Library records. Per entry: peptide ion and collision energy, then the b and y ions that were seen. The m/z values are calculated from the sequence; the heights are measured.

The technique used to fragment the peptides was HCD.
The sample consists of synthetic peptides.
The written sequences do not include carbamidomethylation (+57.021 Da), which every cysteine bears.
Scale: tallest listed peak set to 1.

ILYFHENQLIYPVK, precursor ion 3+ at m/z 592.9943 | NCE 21
```
(147.113 0.02) y1,
(227.175 0.25) b2,
(343.234 0.06) y3,
(390.239 0.01) b3,
(506.297 0.08) y4,
(523.259 0.07) b8 2+,
(579.801 0.04) b9 2+,
(619.381 0.10) y5,
(620.838 0.09) y10 2+,
(636.343 0.01) b10 2+,
(694.372 0.08) y11 2+,
(732.465 0.05) y6,
(775.904 1.00) y12 2+,
(832.446 0.28) y13 2+,
(1045.510 0.05) b8,
(1158.594 0.02) b9
```

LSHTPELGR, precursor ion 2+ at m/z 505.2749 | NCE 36
```
(175.119 0.09) y1,
(201.123 0.02) b2,
(232.140 0.03) y2,
(338.182 0.12) b3,
(345.224 0.14) y3,
(405.217 0.05) y7 2+,
(439.230 0.04) b4,
(448.733 0.04) y8 2+,
(474.267 0.04) y4,
(571.320 1.00) y5,
(672.367 0.39) y6,
(809.426 0.06) y7,
(896.458 0.03) y8
```

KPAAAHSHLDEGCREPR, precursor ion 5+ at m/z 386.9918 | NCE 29
```
(175.119 0.10) y1,
(226.155 0.02) b2,
(272.172 1.00) y2,
(297.192 0.02) b3,
(359.177 0.01) y5 2+,
(368.229 0.07) b4,
(387.687 0.26) y6 2+,
(400.712 0.03) b8 2+,
(401.214 0.05) y3,
(423.532 0.09) y10 3+,
(439.266 0.03) b5,
(452.209 0.78) y7 2+,
(452.542 0.17) y11 3+,
(498.229 0.28) y12 3+,
(509.722 0.48) y8 2+,
(521.908 0.13) y13 3+,
(545.587 0.26) y14 3+,
(566.264 0.41) y9 2+,
(569.266 0.51) y15 3+,
(634.794 0.30) y10 2+,
(678.310 0.57) y11 2+,
(746.839 0.11) y12 2+,
(774.368 0.02) y6,
(782.358 0.06) y13 2+,
(903.410 0.02) y7
```

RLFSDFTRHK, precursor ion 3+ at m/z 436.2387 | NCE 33
```
(147.113 0.61) y1,
(270.192 0.25) b2,
(284.172 0.06) y2,
(344.698 0.12) y5 2+,
(417.261 0.23) b3,
(440.273 0.09) y3,
(504.293 0.19) b4,
(512.272 0.39) b8 2+,
(541.320 0.33) y4,
(580.802 0.10) b9 2+,
(619.320 1.00) b5,
(688.389 0.22) y5,
(766.388 0.04) b6,
(803.416 0.04) y6,
(867.436 0.08) b7,
(890.448 0.05) y7,
(1023.537 0.04) b8
```

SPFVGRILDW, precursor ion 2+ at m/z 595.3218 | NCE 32
```
(185.092 0.41) b2,
(205.097 0.44) y1,
(320.124 0.23) y2,
(332.160 0.40) b3,
(431.229 0.06) b4,
(493.277 0.07) b9 2+,
(551.806 0.27) y9 2+,
(644.352 0.10) b6,
(702.393 0.05) y5,
(757.436 0.06) b7,
(759.415 1.00) y6,
(858.483 0.92) y7,
(870.520 0.19) b8,
(985.547 0.32) b9,
(1005.552 0.88) y8
```

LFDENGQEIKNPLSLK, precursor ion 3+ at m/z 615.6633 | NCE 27
```
(147.113 0.02) y1,
(260.197 0.02) y2,
(261.160 0.11) b2,
(347.229 0.03) y3,
(376.187 0.03) b3,
(557.366 0.04) y5,
(613.859 0.04) y11 2+,
(670.880 0.10) y12 2+,
(735.402 0.12) y13 2+,
(792.915 1.00) y14 2+,
(799.504 0.03) y7,
(866.449 0.34) y15 2+,
(912.588 0.02) y8,
(1041.630 0.02) y9
```

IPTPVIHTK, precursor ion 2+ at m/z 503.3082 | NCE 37
```
(147.113 0.05) y1,
(211.144 0.18) b2,
(248.160 0.13) y2,
(312.192 0.05) b3,
(347.716 0.44) y6 2+,
(385.219 0.39) y3,
(398.240 0.04) y7 2+,
(446.766 0.04) y8 2+,
(498.303 0.27) y4,
(508.313 0.03) b5,
(597.372 0.14) y5,
(694.425 1.00) y6,
(795.472 0.20) y7,
(892.525 0.10) y8
```

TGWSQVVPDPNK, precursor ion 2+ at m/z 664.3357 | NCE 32
```
(147.113 0.08) y1,
(159.076 0.07) b2,
(261.156 0.08) y2,
(345.156 0.17) b3,
(358.208 1.00) y3,
(432.188 0.09) b4,
(473.235 0.08) y4,
(560.246 0.05) b5,
(570.288 0.76) y5,
(659.315 0.05) b6,
(669.357 0.27) y6,
(758.383 0.01) b7,
(768.425 0.13) y7,
(896.484 0.04) y8,
(983.516 0.13) y9
```

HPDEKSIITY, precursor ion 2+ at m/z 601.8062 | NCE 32
```
(182.081 0.46) y1,
(235.119 0.52) b2,
(283.129 1.00) y2,
(347.661 0.05) b6 2+,
(350.146 0.06) b3,
(396.213 0.03) y3,
(404.203 0.19) b7 2+,
(460.745 0.08) b8 2+,
(479.188 0.10) b4,
(511.269 0.10) b9 2+,
(533.277 0.10) y9 2+,
(607.283 0.13) b5,
(694.315 0.10) b6,
(724.424 0.02) y6,
(807.400 0.26) b7,
(853.467 0.02) y7,
(920.484 0.22) b8,
(968.494 0.04) y8,
(1021.531 0.02) b9,
(1065.546 0.11) y9
```

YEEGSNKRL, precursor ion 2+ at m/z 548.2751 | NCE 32
```
(288.203 0.04) y2,
(293.113 0.42) b2,
(337.701 0.06) y6 2+,
(402.222 0.24) y7 2+,
(416.298 0.04) y3,
(422.156 0.04) b3,
(466.743 0.25) y8 2+,
(482.728 0.04) b8 2+,
(530.341 0.05) y4,
(617.373 0.08) y5,
(674.394 0.51) y6,
(803.437 1.00) y7,
(932.480 0.28) y8
```

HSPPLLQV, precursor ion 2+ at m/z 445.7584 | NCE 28
```
(118.086 0.14) y1,
(210.106 0.05) b4 2+,
(225.098 0.07) b2,
(246.145 0.11) y2,
(266.648 0.03) b5 2+,
(322.151 0.02) b3,
(323.190 0.06) b6 2+,
(359.229 0.02) y3,
(419.204 0.04) b4,
(532.288 1.00) b5,
(645.372 0.37) b6,
(773.430 0.09) b7
```